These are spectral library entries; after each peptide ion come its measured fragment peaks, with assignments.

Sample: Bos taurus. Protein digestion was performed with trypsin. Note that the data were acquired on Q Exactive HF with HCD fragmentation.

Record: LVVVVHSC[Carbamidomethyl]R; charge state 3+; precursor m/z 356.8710
147.1128 9
155.0827 3
157.1334 17
158.0929 4 y1-NH3+
169.1336 3
171.1495 16
175.1189 30 y1+
183.1134 4
183.1505 3
185.1289 7
185.1647 15 a2+
197.1287 3
199.1446 11
199.1785 3
205.2111 2
213.1606 2 b2+
233.1648 53
235.1210 2
261.1596 3
261.4551 2
272.1360 4
280.1245 3 y4++
287.0074 7
289.1616 6
304.1127 13
319.1625 3
330.1627 2
359.0296 3
387.2694 2
416.2122 14
417.1906 3
418.1752 3
422.1826 7 y3+
435.2012 9
442.7221 3
452.2251 100
501.2983 4
510.8909 3
515.3325 6
529.2964 6
559.2419 10 y4+
565.3083 26
598.3591 6
658.3090 8 y5+
692.2216 3
757.3796 4 y6+
897.7099 3
Chance of being right: 99%

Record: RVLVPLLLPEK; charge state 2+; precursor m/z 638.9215
143.1175 6
147.1127 54 y1+
155.0809 9
157.0955 7
169.1335 8
171.1124 16
173.1287 8
175.1190 13
185.0910 9
187.1434 8
197.1284 10
199.1081 14
199.1805 67
199.5017 6
201.1228 11
215.1382 11
219.1481 11
221.1271 7
226.1552 17
227.1029 28
227.1759 55
230.0575 5
233.1649 17
238.5349 6
242.1491 18
244.1656 57
254.1492 8
258.1444 11 y2-H2O+
276.1569 10 y2+
304.1064 29
306.1245 8
355.1968 12 y3-H2O+
370.2024 7
373.2088 100 y3+
377.1990 8
468.3271 12 b4+
486.2918 16 y4+
579.3229 14
580.3295 15
589.2864 19
629.4408 7
678.4614 17 b6+
679.4020 14
693.9174 10
763.5548 8 a7+
791.5517 42 b7+
806.4451 9
807.4472 27
808.4611 31
876.6401 34 a8+
878.4860 13
879.4924 17
904.6334 91 b8+
934.5073 11
935.5126 33
936.5192 66
1048.5830 17
1049.5927 46
Chance of being right: 99%

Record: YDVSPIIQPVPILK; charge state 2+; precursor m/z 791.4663
143.1180 46
147.1127 50 y1+
155.0815 20
157.1330 14
159.0918 19
159.1126 23
171.1122 79
173.0919 28
183.1491 31
187.1079 25
199.1077 15
199.1801 29
200.1394 42
201.0869 60
207.1133 16
211.1442 38
215.1395 14
218.1504 29
226.1197 26
227.1034 40
228.1338 19
230.0778 54
231.1122 20
233.1650 27
235.1073 28
242.1487 54
244.0928 28
244.1300 39
249.1230 27
251.1028 22 a2+
260.1964 15 y2+
261.1597 31
279.0967 64 b2+
284.1252 29
288.1355 18
298.1753 15
300.1560 59
302.1346 28
304.1187 71
315.1656 14
318.1808 15
319.1973 28
324.2283 26
341.1062 14
343.1604 22
346.1395 24
348.1549 16
358.1350 23
369.1743 21
378.1667 22 b3+
390.2373 14
397.2076 33
402.2351 52
417.1745 17
452.2892 14
465.1980 24 b4+
470.3336 61 y4+
471.2229 24
477.2696 54
544.2770 14
559.3706 23 y10++
570.3234 80
572.3370 18
608.3083 47
612.3326 14
640.3285 76
648.4155 14
657.3609 18
666.4576 74 y6+
673.8027 21
685.8599 20
692.9479 18
745.3620 25
747.3417 27
777.4900 35 y7-NH3+
787.4000 100
802.3807 25
812.3596 14
847.3746 29
870.3424 17
896.9196 21
900.4716 63
907.5953 33 y8+
916.4319 56
938.5117 17
1020.6931 17 y9+
1028.5436 14
1045.4805 37
1117.7277 74 y10+
1118.7174 34
1128.5590 17
1143.5518 35
1148.5994 16
1160.4977 99
1204.7734 22 y11+
1240.6086 16
1257.5995 40
1259.5543 34
1346.5865 54
1493.6532 27
Chance of being right: 99%

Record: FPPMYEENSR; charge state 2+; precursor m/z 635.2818
153.1020 3
155.0926 3
158.0916 4 y1-NH3+
159.1130 3
175.1190 15 y1+
183.1121 3
187.0717 3
201.1044 6
201.1234 23
216.6491 8
216.6754 14
217.1339 32 a2+
221.1034 6
229.1194 12
242.1504 3
245.1278 13 b2+
246.1456 3
248.1159 6
249.0969 11
266.1243 9
272.1705 8
303.1777 9
304.1208 9
342.1290 4
357.1764 4
376.1901 3 y3+
379.2077 2
388.2047 2
407.2039 3
430.2277 5
435.2700 5
447.7287 3
449.2168 4
456.7372 10
466.2432 11
494.2379 17
505.2386 5 y4+
511.7630 3
513.2205 6 y8++
533.2675 11
561.7470 16 y9++
577.3004 3
581.2307 9
618.2872 2
626.8093 3
646.3515 7
678.3593 4
694.3138 5
757.3992 3
775.4095 100
797.3492 11 y6+
848.9162 2
912.4689 24
922.4370 4
928.3813 8 y7+
1008.4005 3 b8+
1025.4332 72 y8+
1040.5226 5
Chance of being right: 99%

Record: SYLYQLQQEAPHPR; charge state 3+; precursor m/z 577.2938
175.1186 13 y1+
178.0861 10
181.0970 10
199.1442 8
199.1814 7
216.9039 51
216.9293 9
217.1345 8
223.1074 100 a2+
242.1488 10 internal-QL
249.1600 19
251.1019 42 b2+
272.1708 34 y2+
275.1020 8
285.0088 6
288.2014 14
292.1288 15 internal-YQ
304.1374 13
355.0697 24
364.1868 9 b3+
405.2128 13 internal-LYQ
421.0325 7
506.2820 31 y4+
507.2942 7
706.3638 16 y6+
769.5809 6
829.4559 8
834.4139 15 y7+
869.4595 9
927.4933 7
962.4752 17 y8+
1075.5621 14 y9+
Chance of being right: 99%